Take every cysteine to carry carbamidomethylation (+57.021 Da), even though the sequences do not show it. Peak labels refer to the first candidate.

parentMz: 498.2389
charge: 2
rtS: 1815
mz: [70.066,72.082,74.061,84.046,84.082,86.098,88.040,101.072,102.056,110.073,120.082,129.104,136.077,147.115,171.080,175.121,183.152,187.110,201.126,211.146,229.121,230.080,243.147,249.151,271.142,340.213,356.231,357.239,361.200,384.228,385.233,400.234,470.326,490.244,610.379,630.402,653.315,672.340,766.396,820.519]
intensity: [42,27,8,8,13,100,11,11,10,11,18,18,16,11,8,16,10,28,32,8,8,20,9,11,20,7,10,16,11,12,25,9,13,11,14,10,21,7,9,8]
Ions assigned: 84.05 = Imm-E-H2O | 86.10 = Imm-L/I | 88.04 = a1 | 102.06 = Imm-E | 136.08 = Imm-Y | 175.12 = y1 | 230.08 = b2 | 361.20 = y2 | 490.24 = y3 | 653.32 = y4 | 766.40 = y5
Putative IDs:
#1 DNIYEWR [99%]
Elemental formula: C45H62N12O14; Precursor mass error: +12.4 ppm; Share of listed intensity explained: 36%; Backbone bonds with an ion: 5 of 6; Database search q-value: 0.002; Neutral mass: 994.463 Da; Peptide ends: one end was not made by the enzyme; Order not shown by the fragments: D1-N2

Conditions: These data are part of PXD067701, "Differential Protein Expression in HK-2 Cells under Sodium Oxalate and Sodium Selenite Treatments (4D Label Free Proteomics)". Derived from Homo sapiens. Sample details: strain: HK-2; material: cells; treatment: sodium oxalate. Proteins were subjected to digestion with trypsin. These are HCD spectra acquired on Q Exactive.